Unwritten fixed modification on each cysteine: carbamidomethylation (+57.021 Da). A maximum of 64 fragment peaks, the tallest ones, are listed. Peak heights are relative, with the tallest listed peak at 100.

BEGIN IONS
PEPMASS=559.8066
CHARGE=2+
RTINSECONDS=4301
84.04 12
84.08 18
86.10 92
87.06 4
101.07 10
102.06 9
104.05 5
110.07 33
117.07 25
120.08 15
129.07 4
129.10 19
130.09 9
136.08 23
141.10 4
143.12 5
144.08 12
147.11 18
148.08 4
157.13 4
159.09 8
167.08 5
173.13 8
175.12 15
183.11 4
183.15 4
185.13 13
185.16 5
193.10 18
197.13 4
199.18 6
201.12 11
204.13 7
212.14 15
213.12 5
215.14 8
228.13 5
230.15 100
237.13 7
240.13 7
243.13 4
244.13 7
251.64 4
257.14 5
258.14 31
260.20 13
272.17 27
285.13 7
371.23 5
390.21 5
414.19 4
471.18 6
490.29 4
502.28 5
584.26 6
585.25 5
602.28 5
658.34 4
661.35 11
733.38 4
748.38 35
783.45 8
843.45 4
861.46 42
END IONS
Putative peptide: EKEKNTQ(+0.98)LK
Confidence in the match: 70%
Next best: EKEKN(+0.98)TQLK, 25%
The fragments leave the site open.
Fragment annotation, taking the likeliest candidate: [(84.04, "Imm-E-H2O"), (84.08, "Imm-K-NH3"), (86.10, "Imm-L/I"), (87.06, "Imm-N"), (102.06, "a1"), (129.10, "y1-H2O"), (130.09, "y1-NH3"), (147.11, "y1"), (215.14, "internal Q(+0.98)L-CO"), (230.15, "a2"), (237.13, "y4-NH3^2+"), (240.13, "b2-H2O"), (243.13, "internal Q(+0.98)L"), (258.14, "b2"), (260.20, "y2"), (371.23, "y3-H2O"), (490.29, "y4"), (843.45, "y7-H2O"), (861.46, "y7")]

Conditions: The sample under study is from Mus musculus. Digestion enzyme: trypsin. Fragmentation by HCD; spectra measured on Q Exactive Plus.